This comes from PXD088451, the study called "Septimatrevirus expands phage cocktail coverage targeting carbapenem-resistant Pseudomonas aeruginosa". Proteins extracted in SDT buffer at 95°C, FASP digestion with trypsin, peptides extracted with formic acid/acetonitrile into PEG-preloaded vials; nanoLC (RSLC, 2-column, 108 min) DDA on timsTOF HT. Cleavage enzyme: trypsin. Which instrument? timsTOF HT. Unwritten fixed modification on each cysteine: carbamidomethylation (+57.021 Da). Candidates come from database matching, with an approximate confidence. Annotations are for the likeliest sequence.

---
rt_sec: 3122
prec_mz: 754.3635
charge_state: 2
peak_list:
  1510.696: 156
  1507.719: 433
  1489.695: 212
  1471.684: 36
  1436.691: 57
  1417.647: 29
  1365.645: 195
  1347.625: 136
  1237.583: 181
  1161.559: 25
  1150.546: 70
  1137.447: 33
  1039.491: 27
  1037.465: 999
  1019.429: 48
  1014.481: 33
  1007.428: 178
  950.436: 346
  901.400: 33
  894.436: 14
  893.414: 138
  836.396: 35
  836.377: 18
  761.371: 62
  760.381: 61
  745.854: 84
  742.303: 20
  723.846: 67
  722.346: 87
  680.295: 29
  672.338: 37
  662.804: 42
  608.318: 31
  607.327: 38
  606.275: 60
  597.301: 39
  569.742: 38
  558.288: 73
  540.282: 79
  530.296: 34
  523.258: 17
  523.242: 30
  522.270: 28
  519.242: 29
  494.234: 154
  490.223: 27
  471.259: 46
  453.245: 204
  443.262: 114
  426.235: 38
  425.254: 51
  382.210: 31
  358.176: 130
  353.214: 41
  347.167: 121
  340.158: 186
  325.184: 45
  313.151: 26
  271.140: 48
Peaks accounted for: 271.140 -> b3; 340.158 -> b4-H2O; 347.167 -> y3; 358.176 -> b4; 443.262 -> a5; 453.245 -> b5-H2O; 471.259 -> b5; 494.234 -> y4; 519.242 -> y10 2+; 530.296 -> a6; 540.282 -> b6-H2O; 558.288 -> b6; 597.301 -> b7-H2O; 607.327 -> y5; 672.338 -> b8; 722.346 -> y6; 745.854 -> p-NH3 2+; 836.396 -> y7; 893.414 -> y8; 901.400 -> b10; 950.436 -> y9; 1014.481 -> b11; 1037.465 -> y10; 1150.546 -> y11; 1161.559 -> b12; 1237.583 -> y12; 1347.625 -> y13-H2O; 1365.645 -> y13; 1436.691 -> y14; 1507.719 -> p
Call: AAQSISGGNDLFN(+0.98)GR (confidence 95%)
Precursor error: +4.1 ppm; Share of listed intensity explained: 74%; Bond coverage: 12 of 14; Precursor neutral mass: 1506.712 Da